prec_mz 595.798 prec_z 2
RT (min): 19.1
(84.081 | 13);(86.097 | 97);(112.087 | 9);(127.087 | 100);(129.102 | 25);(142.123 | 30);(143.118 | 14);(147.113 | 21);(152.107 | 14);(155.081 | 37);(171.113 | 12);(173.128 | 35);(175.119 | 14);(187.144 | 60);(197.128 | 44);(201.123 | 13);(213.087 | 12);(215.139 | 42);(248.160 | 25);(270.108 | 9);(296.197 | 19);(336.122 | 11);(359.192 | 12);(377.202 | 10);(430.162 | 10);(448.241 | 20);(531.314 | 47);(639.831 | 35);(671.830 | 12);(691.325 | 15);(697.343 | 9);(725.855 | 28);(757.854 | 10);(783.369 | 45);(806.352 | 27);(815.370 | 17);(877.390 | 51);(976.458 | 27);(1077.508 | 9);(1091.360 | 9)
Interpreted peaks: 147.113 y1; 248.160 y2; 377.202 y3; 448.241 y4; 691.325 y6; 806.352 y7; 877.390 y8; 976.458 y9; 1077.508 y10; 215.139 b2; 129.102 y1-H2O; 359.192 y3-H2O; 197.128 b2-H2O; 296.197 b3-H2O; 187.144 a2; 143.118 internal-VA-CO; 171.113 internal-VA; 173.128 internal-TV-CO; 201.123 internal-TV; 84.081 Imm-K-NH3; 86.097 Imm-L/I
Suggested sequence: LTVADNEAETK [firm, 99%]
Modifications: none
Chemical formula: C49H83N13O21
Calculated monoisotopic mass: 1189.5826 Da
Matched intensity: 56%
Cleavages seen: 9 of 10
Organism: Canis lupus

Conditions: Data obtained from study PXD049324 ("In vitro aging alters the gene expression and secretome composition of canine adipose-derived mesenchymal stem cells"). Source organism: Canis lupus familiaris. 48 h serum-free DMEM conditioned medium; TCA/deoxycholate precipitation, DTT/IAA, trypsin digestion; EASY-nLC 1200 C18 2 h gradient; Q Exactive Plus DDA top-12. Conditions of this sample: strain: adipose-derived mesenchymal stem cells; material: secretome (conditioned culture medium); health: healthy donor; medium: serum-free DMEM low glucose, 48 h; extract: TCA/deoxycholate protein precipitation, trypsin digest. The proteins underwent trypsin digestion. The data come from Q Exactive Plus.